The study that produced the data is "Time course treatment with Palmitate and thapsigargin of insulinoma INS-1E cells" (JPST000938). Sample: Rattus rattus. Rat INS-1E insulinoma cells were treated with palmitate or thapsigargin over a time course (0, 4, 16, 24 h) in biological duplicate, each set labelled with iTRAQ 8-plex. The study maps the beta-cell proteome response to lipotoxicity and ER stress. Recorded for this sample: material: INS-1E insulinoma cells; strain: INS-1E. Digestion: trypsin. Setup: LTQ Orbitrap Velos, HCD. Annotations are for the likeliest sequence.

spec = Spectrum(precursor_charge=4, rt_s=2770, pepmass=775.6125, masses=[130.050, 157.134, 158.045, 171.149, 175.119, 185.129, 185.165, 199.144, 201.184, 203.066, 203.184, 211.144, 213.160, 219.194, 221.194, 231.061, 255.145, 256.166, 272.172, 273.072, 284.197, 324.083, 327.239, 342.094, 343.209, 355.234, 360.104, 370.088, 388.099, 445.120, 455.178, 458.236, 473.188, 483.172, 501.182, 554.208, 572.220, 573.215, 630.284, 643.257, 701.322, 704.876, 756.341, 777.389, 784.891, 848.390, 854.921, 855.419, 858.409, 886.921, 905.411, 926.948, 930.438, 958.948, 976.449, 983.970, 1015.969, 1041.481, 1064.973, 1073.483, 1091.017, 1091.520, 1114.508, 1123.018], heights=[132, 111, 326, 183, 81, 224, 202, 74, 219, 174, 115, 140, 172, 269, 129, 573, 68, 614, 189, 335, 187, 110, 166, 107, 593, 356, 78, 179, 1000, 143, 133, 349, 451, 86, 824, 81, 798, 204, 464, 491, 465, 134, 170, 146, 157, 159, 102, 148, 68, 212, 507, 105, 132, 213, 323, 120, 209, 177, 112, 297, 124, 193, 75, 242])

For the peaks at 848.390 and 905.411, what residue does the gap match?
Measured gap 57.021 versus residue mass 57.021: a match to glycine (G).

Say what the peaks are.
130.050 -> a1, 157.134 -> internal IA-CO, 158.045 -> b1, 171.149 -> internal VV-CO, 175.119 -> y1, 185.129 -> internal IA, 185.165 -> internal LV-CO, 199.144 -> internal VV, 203.066 -> internal DD-CO, 213.160 -> internal LV, 231.061 -> internal DD, 255.145 -> y2-NH3, 256.166 -> internal IAA, 272.172 -> y2, 273.072 -> b2, 284.197 -> internal ALV, 343.209 -> y3, 355.234 -> internal AALV, 360.104 -> a3, 370.088 -> b3-H2O, 388.099 -> b3, 458.236 -> y4, 473.188 -> a4, 483.172 -> b4-H2O, 501.182 -> b4, 554.208 -> b5-H2O, 572.220 -> b5, 573.215 -> b5 isotope, 630.284 -> y6, 643.257 -> b6, 701.322 -> y7, 704.876 -> y11²⁺, 756.341 -> b7, 784.891 -> y12²⁺, 848.390 -> y8, 854.921 -> y14-CH4SO²⁺, 855.419 -> y14-CH4SO²⁺ isotope, 858.409 -> y13²⁺, 886.921 -> y14²⁺, 905.411 -> y9, 926.948 -> y16-CH4SO²⁺, 930.438 -> y15²⁺, 958.948 -> y16²⁺, 976.449 -> y10, 983.970 -> y17-CH4SO²⁺, 1015.969 -> y17²⁺, 1041.481 -> y18-CH4SO²⁺, 1064.973 -> y18-NH3²⁺, 1073.483 -> y18²⁺, 1091.017 -> y19-CH4SO²⁺, 1091.520 -> y19-CH4SO²⁺ isotope, 1114.508 -> y19-NH3²⁺, 1123.018 -> y19²⁺

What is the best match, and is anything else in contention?
#1 (+42.01)-DDDIAALVVDNGSGM(+15.99)C(+57.02)K(+304.21)AGFAGDDAPR: confident, 99%

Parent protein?
Actin, cytoplasmic 1 (Actb, P60711, Rattus norvegicus), residues 2 to 28.

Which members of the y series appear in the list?
y1, y2, y3, y4, y6, y7, y8, y9, y10, y11, y12, y13, y14, y15, y16, y17, y18 and y19.

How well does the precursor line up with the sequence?
From the calculated m/z, 775.6130, an error of -0.6 ppm follows.